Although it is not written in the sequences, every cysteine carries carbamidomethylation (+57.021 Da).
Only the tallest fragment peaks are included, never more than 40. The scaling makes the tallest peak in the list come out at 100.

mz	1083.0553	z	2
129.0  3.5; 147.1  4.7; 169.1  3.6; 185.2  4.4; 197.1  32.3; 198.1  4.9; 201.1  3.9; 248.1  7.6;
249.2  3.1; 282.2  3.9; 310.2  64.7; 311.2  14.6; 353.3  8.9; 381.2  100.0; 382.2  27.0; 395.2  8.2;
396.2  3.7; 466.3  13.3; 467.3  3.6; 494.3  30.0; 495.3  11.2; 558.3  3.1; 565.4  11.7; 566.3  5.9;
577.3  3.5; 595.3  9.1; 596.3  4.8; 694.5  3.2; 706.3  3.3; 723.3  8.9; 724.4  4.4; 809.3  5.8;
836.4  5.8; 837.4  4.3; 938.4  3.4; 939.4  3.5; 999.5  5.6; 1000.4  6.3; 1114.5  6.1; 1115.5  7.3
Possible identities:
1. (+26)-LGLALAEDEIDYLQEAFTK | fairly high
PTMs: an acetaldehyde adduct on the N-terminus
Calculated monoisotopic mass: 2164.0940 Da
Precursor error: +1.0 ppm
Order taken from the database: L1-G2, Y12-L13, E15-A16
Explained peaks:
| m/z | ion |
|---|---|
| 129.0 | y1-H2O |
| 147.1 | y1 |
| 169.1 | a2 |
| 197.1 | b2 |
| 248.1 | y2 |
| 282.2 | a3 |
| 310.2 | b3 |
| 353.3 | a4 |
| 381.2 | b4 |
| 382.2 | b4 13C |
| 395.2 | y3 |
| 466.3 | y4 or a5 |
| 494.3 | b5 |
| 495.3 | b5 13C |
| 565.4 | b6 |
| 577.3 | y5-H2O |
| 595.3 | y5 |
| 694.5 | b7 |
| 706.3 | y6-NH3 |
| 723.3 | y6 |
| 724.4 | y6 13C |
| 809.3 | b8 |
| 938.4 | b9 |
| 999.5 | y8 |
| 1114.5 | y9 |

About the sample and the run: The origin of the sample is Salmonella phage SPN3US. Recorded for this sample: material: cells; medium: M9CA medium with glucose. Digestion protease: trypsin. The experiment used Orbitrap Fusion Lumos as its mass spectrometer. The fragment scans are low resolution (about ±0.5 m/z).